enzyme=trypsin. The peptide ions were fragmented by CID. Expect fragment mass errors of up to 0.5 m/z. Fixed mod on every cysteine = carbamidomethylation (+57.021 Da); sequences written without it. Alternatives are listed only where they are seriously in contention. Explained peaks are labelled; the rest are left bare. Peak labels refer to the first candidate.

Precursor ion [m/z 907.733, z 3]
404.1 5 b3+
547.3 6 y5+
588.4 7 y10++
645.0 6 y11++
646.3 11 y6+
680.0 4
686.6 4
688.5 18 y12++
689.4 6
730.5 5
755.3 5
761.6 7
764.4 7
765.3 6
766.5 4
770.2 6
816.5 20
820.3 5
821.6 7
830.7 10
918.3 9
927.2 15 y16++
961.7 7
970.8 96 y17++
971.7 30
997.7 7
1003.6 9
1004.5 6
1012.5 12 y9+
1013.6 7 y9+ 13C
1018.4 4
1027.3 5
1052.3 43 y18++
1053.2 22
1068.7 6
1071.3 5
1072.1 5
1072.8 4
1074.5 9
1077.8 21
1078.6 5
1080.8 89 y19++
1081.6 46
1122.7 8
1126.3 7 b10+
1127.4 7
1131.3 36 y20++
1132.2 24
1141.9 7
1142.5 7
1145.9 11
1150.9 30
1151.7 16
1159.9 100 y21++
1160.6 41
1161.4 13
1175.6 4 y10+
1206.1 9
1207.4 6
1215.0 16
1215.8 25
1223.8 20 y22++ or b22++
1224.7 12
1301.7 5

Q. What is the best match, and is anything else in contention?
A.
#1 DCQGTGYSEQGYSLYHNDVASLTR: 99%

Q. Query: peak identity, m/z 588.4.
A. You are looking at y10++ at m/z 588.4, which corresponds to the last 10 residues (YHNDVASLTR), charge 2+.